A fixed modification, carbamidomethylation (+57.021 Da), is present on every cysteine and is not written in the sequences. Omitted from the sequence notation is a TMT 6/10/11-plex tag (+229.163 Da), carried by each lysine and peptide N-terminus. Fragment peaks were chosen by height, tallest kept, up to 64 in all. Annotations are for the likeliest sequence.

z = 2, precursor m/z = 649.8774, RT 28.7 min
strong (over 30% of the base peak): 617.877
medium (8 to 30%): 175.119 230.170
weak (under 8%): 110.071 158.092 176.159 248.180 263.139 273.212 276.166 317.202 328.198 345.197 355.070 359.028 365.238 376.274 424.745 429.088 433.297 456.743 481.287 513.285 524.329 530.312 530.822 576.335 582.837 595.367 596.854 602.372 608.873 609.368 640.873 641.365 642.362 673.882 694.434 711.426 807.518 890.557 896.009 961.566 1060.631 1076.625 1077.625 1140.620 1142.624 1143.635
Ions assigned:
Imm-H: 110.07
y1-NH3: 158.09
y1: 175.12
cleaved tag: 230.17
a1: 317.20
b1: 345.20
b6(2+): 456.74
b7(2+): 513.29
y4: 524.33
y5: 595.37
p-CH4SO(2+): 617.88
p-H2O(2+): 640.87
p-NH3(2+): 641.37
y6: 694.43
b5-CH4SO: 711.43
y7: 807.52
y8-CH4SO: 890.56
b7-CH4SO: 961.57
b8-CH4SO: 1060.63
Ranking:
* DM[Oxidation]LVAHLVR - 99%
Formula: C54[13C]4H100N15[15N]O15S | Monoisotopic mass: 1297.7379 Da | Precursor mass error: +1.8 ppm | Intensity explained: 69% | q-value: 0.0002 | Taxon: Oceanidesulfovibrio marinus | Observed mass: 1297.740 Da | Order not shown by the fragments: none

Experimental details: Sample species: Oceanidesulfovibrio marinus. Sample details: run type: fraction series; strain: CS1; material: cells. The protease used was trypsin. Which instrument and fragmentation? Q Exactive Plus and HCD.